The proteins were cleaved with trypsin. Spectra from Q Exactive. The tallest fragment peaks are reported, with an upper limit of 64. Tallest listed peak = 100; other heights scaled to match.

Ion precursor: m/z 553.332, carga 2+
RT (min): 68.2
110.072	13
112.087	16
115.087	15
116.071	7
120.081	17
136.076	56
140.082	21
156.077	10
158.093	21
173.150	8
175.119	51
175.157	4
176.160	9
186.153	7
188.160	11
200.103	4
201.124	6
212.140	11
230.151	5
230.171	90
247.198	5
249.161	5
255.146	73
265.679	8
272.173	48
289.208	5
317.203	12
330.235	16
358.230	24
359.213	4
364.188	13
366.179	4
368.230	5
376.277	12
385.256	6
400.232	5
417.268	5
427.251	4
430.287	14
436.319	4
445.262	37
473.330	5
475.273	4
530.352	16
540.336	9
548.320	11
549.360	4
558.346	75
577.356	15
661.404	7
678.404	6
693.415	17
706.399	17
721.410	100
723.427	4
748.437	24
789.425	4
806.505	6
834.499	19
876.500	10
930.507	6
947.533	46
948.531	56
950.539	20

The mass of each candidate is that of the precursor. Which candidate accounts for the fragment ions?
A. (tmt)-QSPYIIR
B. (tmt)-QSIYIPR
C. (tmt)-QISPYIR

(tmt)-QSIYIPR, labeled B.

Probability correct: 0.99
Identified fragments:
R-NH3 immonium: 112.087
Y immonium: 136.076
y1-NH3: 158.093
y1: 175.119
internal-SI: 201.124
whole tag: 230.171
y2-NH3: 255.146
y2: 272.173
a1: 330.235
b1: 358.230
internal-SIY: 364.188
y3-NH3: 368.230
y3: 385.256
a2: 417.268
b2-H2O: 427.251
b2: 445.262
a3: 530.352
b3-H2O: 540.336
y4: 548.320
b3: 558.346
y5: 661.404
a4: 693.415
b4: 721.410
y6: 748.437
a5: 806.505
b5: 834.499